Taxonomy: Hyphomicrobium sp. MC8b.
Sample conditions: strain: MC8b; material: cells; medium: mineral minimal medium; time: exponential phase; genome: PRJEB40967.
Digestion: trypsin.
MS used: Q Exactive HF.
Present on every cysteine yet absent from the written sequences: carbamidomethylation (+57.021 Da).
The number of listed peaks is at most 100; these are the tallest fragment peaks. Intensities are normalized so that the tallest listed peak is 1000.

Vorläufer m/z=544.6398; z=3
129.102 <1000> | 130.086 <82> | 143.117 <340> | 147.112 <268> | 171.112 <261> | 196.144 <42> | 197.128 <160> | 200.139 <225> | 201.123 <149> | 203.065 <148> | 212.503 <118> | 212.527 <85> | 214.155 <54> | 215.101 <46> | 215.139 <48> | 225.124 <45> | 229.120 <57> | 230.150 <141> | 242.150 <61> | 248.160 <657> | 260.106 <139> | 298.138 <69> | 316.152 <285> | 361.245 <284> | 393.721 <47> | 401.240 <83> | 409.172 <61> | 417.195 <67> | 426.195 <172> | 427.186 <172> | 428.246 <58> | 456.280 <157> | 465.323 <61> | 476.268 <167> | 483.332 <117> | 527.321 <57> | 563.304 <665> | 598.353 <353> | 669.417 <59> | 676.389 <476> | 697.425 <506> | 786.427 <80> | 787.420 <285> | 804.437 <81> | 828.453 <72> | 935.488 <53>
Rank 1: VAAKLDVMQISDITK
Estimated confidence: near certain
Precursor error: +0.7 ppm | Intensity explained: 89% | Neutral mass: 1630.898 Da | Order not shown by the fragments: V1-A2, K4-L5
Identified fragments: 129.102 [y1-H2O] | 130.086 [y1-NH3] | 143.117 [a2] | 147.112 [y1] | 171.112 [b2] | 197.128 [internal IT-H2O] | 200.139 [internal AK] | 201.123 [internal IS] | 203.065 [internal SD] | 214.155 [a3] | 215.101 [internal DV] | 215.139 [internal IT] | 229.120 [internal LD] | 230.150 [y2-H2O] | 242.150 [b3] | 248.160 [y2] | 260.106 [internal MQ] | 298.138 [internal ISD-H2O] | 316.152 [internal ISD] | 361.245 [y3] | 393.721 [y7-H2O^2+] | 417.195 [internal SDIT] | 456.280 [internal KLDV] | 465.323 [b5-H2O] | 476.268 [y4] | 483.332 [b5] | 563.304 [y5] | 598.353 [b6] | 676.389 [y6] | 697.425 [b7] | 786.427 [y7-H2O] | 787.420 [y7-NH3] | 804.437 [y7] | 828.453 [b8] | 935.488 [y8]